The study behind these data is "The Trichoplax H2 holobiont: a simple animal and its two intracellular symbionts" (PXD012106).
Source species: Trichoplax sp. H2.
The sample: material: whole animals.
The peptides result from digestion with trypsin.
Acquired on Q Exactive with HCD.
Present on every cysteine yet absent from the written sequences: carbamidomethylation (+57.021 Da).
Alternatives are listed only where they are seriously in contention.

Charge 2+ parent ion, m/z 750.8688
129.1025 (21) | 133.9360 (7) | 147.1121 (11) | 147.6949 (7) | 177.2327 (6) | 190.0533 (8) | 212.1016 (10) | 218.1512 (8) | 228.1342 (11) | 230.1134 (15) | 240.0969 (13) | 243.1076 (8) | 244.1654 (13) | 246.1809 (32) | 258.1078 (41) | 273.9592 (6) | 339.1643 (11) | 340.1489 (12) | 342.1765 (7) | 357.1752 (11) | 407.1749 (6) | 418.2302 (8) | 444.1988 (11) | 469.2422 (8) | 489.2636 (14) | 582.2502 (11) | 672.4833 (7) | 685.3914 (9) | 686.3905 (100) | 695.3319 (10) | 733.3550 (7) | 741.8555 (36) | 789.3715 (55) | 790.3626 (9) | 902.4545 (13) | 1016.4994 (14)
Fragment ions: 129.10 is y1-H2O; 147.11 is y1; 228.13 is int(VQ); 230.11 is a2; 240.10 is b2-H2O; 243.11 is int(QN); 246.18 is y2; 258.11 is b2; 339.16 is b3-H2O; 340.15 is b3-NH3; 342.18 is int(VQN); 357.18 is b3; 418.23 is y4; 489.26 is y5; 582.25 is b5-NH3; 695.33 is b6-NH3; 741.86 is precursor-H2O++; 789.37 is y8; 902.45 is y9; 1016.50 is y10
Putative peptide: QEVQNLGNEAGDVK, 0.99
Modifications: none
Molecular formula: C61H101N19O25
Calculated monoisotopic mass: 1499.7216 Da
Error: +1.0 ppm
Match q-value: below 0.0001
Neutral mass: 1499.723 Da
Order not shown by the fragments: Q1-E2, G7-E9, G11-D12